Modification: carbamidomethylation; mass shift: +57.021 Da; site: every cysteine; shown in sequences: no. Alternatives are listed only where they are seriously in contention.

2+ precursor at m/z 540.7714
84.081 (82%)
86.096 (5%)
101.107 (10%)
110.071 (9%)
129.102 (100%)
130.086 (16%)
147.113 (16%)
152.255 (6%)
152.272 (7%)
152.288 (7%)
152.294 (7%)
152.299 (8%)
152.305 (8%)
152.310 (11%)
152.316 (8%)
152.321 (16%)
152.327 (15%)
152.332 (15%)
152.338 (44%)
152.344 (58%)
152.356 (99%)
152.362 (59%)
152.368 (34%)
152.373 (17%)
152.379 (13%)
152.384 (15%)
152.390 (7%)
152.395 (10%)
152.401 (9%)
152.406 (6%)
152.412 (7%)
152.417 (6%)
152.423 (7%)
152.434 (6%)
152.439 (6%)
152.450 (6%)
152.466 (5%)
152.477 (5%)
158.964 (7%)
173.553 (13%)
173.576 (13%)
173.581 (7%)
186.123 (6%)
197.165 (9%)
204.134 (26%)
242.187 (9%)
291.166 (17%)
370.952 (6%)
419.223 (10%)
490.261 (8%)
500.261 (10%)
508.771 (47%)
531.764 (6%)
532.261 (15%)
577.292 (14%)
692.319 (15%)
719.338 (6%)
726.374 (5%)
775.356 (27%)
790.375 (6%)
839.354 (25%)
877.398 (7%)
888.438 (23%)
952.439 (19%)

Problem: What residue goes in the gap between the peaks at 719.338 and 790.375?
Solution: Difference 71.037, in line with alanine (A) (residue mass 71.037).

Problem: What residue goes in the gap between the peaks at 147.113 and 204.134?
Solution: gap=57.021; residue=glycine (G); residue mass=57.021

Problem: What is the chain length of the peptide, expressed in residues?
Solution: It contains 11 residues.

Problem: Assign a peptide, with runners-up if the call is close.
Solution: {"KLM(+15.99)DSAGASGK": 0.99}

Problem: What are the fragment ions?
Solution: 84.081 (imm(K-17)), 86.096 (imm(L/I)), 101.107 (a(1)), 129.102 (y(1)-18), 130.086 (y(1)-17), 147.113 (y(1)), 186.123 (y(2)-18), 204.134 (y(2)), 242.187 (b(2)), 291.166 (y(3)), 419.223 (y(5)), 490.261 (y(6)), 508.771 (parent-64^2), 531.764 (parent-18^2), 532.261 (parent-17^2), 577.292 (y(7)), 692.319 (y(8)), 719.338 (b(7)), 726.374 (b(8)-64), 775.356 (y(9)-64), 790.375 (b(8)), 839.354 (y(9)), 877.398 (b(9)), 888.438 (y(10)-64), 952.439 (y(10))

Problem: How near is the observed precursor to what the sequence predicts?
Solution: m/z (calc) = 540.7713; error = +0.1 ppm.